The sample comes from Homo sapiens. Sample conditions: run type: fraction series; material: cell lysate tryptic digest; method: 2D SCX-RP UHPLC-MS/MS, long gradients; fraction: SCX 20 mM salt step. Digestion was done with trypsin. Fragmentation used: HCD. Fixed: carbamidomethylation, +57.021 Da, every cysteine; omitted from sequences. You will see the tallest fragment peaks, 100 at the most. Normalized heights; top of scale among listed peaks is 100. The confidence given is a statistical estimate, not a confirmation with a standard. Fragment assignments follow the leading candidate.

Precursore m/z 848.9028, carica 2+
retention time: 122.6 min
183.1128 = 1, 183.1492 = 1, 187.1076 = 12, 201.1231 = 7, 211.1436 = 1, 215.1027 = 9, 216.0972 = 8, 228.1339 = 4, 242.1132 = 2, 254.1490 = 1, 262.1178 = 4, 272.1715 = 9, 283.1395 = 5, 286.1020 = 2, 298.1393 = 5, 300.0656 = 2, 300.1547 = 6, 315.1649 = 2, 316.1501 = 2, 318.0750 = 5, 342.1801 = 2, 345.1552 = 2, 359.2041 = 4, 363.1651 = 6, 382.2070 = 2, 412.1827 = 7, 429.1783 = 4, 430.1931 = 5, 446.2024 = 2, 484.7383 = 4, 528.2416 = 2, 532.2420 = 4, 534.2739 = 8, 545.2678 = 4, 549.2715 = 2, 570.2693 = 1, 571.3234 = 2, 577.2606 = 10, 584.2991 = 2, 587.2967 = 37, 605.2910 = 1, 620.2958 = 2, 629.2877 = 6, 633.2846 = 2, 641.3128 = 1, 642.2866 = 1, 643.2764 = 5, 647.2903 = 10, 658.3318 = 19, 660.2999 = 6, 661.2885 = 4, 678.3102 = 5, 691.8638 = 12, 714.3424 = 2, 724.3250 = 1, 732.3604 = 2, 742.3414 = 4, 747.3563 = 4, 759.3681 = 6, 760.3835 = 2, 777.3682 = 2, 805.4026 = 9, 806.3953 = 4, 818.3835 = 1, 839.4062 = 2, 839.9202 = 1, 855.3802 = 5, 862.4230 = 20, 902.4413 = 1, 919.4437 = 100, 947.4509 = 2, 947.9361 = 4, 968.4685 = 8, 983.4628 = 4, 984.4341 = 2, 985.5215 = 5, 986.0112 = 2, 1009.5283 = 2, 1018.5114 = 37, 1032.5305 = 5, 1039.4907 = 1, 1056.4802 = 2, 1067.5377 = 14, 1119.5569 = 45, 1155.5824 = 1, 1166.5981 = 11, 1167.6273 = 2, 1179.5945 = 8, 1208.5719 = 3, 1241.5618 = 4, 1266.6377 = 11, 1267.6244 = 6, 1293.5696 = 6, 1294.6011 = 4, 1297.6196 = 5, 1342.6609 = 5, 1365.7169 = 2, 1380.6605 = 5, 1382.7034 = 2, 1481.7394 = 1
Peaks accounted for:
272.1715: y2+ +PR
359.2041: y3+ +S
587.2967: y5+ +PM
658.3318: y6+ +A
805.4026: y7+ +F
862.4230: y8+ +G
919.4437: y9+ +G
1018.5114: y10+ +V
1119.5569: y11+ +T
1266.6377: y12+ +F
1380.6605: y13+ +N
215.1027: b2+ +DV
316.1501: b3+ +T
430.1931: b4+ +N
577.2606: b5+ +F
678.3102: b6+ +T
342.1801: y3-NH3+
570.2693: y5-NH3+
641.3128: y6-NH3+
732.3604: y14-H2O++
298.1393: b3-H2O+
412.1827: b4-H2O+
660.2999: b6-H2O+
661.2885: b6-NH3+
759.3681: b7-H2O+
187.1076: a2+
839.4062: prec-H2O++
183.1128: int(VT-H2O)
201.1231: int(VT)
216.0972: int(TN)
262.1178: int(NF)
315.1649: int(VTN)
345.1552: int(TNF-H2O)
363.1651: int(TNF)
Match: DVTNFTVGGFAPMSPR isolated at M+1, 90%
Mods: none
Backbone bonds with an ion: 12 of 15
Protein's organism: Homo sapiens
Measured neutral mass: 1695.791 Da (M+1 peak)
Residues whose order the peaks leave open: D1-V2, P12-M13, P15-R16